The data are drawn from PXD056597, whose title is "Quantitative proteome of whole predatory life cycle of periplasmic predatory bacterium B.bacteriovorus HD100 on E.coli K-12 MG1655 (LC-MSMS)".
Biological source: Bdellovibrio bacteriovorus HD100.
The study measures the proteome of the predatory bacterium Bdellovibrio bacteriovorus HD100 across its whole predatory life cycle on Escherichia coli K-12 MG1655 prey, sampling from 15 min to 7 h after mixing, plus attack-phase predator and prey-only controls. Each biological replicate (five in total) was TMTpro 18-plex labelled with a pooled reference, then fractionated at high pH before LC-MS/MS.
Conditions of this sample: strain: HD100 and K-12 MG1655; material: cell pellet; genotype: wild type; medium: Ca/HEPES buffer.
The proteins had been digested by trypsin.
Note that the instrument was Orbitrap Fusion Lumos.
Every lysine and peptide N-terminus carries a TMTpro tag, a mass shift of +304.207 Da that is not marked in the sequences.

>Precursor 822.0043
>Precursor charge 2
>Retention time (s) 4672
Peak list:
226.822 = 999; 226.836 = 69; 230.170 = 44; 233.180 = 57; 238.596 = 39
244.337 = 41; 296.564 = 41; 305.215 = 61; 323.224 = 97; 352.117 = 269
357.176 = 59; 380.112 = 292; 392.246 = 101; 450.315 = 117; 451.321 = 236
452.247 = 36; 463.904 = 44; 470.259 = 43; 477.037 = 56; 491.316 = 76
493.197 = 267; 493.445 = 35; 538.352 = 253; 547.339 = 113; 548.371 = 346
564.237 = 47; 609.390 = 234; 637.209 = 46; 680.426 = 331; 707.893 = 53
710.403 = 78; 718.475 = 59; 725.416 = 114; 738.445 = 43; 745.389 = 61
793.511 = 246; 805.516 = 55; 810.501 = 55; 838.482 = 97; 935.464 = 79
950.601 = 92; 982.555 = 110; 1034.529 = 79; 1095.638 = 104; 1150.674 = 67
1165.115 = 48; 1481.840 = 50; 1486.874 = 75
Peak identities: 451.321 y1 +K; 548.371 y2 +P; 718.475 y4 +GL; 805.516 y5 +S; 392.246 b1 +S; 491.316 b2 +V; 725.416 b4 +SF; 982.555 b7 +ISG; 1095.638 b8 +L; 305.215 tag ion
Hits:
- SVSFISGLPK - 99%
Modifications: only the fixed ones
Precursor mass error: -0.6 ppm
Backbone bonds with an ion: 8 of 9
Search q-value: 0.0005
Protein: Phytase-like domain-containing protein (Bd3293, Q6MI76)
Position in protein: 87-96
Measured neutral mass: 1641.994 Da